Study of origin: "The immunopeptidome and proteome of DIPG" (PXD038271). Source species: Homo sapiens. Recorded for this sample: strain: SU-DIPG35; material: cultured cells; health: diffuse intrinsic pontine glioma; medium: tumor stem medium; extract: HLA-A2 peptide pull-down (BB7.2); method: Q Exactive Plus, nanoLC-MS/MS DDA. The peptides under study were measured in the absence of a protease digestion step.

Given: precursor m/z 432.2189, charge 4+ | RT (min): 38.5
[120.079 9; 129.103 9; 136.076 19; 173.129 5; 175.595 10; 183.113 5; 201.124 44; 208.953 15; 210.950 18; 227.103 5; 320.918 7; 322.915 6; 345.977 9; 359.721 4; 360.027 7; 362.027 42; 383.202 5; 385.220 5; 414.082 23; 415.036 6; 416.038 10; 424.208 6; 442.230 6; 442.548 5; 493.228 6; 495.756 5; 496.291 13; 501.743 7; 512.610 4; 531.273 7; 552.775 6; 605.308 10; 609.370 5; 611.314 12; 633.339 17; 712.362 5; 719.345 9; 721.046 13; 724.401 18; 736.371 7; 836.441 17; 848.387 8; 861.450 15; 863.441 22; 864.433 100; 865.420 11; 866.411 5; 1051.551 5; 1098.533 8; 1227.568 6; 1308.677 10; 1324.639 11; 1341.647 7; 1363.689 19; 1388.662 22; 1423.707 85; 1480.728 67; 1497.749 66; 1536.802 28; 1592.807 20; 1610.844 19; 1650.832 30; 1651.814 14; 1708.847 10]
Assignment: DIRPEIHENYRING
Estimated confidence: 0.99
Calculated mass: 1724.8594 Da
Explained intensity: 57%
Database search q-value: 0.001
Precursor neutral mass: 1724.846 Da
Stretches of unproven order: P4-E5, Y10-R11
Ion assignments: 136.076 imm Y, 201.124 a2, 227.103 PE internal, 383.202 RPE internal, 385.220 b3, 424.208 y7-H2O++, 493.228 y8-NH3++, 495.756 b8++, 496.291 IRPE internal, 501.743 y8++, 552.775 b9++, 605.308 y5-NH3, 611.314 b5, 712.362 b11++, 719.345 y6-NH3, 724.401 b6, 736.371 y6, 848.387 y7-NH3, 861.450 b7, 863.441 precursor++, 865.420 y7, 1098.533 y9-NH3, 1227.568 y10-NH3, 1324.639 y11-NH3, 1341.647 y11, 1423.707 b11, 1480.728 y12-NH3, 1497.749 y12, 1536.802 b12, 1592.807 y13-H2O, 1610.844 y13, 1650.832 b13